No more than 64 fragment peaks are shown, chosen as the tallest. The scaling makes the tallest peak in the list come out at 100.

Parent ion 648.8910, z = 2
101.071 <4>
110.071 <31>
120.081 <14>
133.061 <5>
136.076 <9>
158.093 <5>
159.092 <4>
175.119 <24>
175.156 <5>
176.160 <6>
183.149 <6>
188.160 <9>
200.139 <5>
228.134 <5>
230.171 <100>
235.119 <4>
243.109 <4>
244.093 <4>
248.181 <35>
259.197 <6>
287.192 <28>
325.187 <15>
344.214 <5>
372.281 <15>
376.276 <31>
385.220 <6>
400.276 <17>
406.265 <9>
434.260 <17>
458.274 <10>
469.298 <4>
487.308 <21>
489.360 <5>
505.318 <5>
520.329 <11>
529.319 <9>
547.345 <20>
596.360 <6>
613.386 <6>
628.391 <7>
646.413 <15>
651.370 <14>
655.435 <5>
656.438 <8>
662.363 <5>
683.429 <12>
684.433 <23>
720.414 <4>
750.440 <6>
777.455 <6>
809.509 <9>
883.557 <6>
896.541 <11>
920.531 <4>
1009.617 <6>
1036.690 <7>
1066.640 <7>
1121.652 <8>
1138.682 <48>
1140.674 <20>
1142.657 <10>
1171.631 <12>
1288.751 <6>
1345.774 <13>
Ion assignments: 376.276 y1 | 520.329 y3 | 651.370 y4 | 750.440 y5 | 287.192 b1 | 434.260 b2 | 547.345 b3 | 646.413 b4 | 777.455 b5 | 259.197 a1 | 406.265 a2 | 120.081 F immonium | 230.171 cleaved tag
Likeliest peptide: [+229.1629]-GFLVMGSK[+229.1629]
Reliability: near certain
Modifications: a TMT 6/10/11-plex tag on the N-terminus and a TMT 6/10/11-plex tag on K8; Theoretical neutral mass: 1295.7677 Da; Precursor error: -0.2 ppm; Matched intensity: 35%; Backbone bonds with an ion: 6 of 7; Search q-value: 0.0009; Source protein: Band 4.1-like protein 1 (EPB41L1, Q9H4G0); Measured neutral mass: 1295.767 Da; Residues the ladder does not order: G6-S7

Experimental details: Material from Homo sapiens was analysed. Enzymatic digestion was performed using trypsin. What were the spectra measured on? Q Exactive HF-X. Charge deconvolution was applied to those fragments whose charge was readable.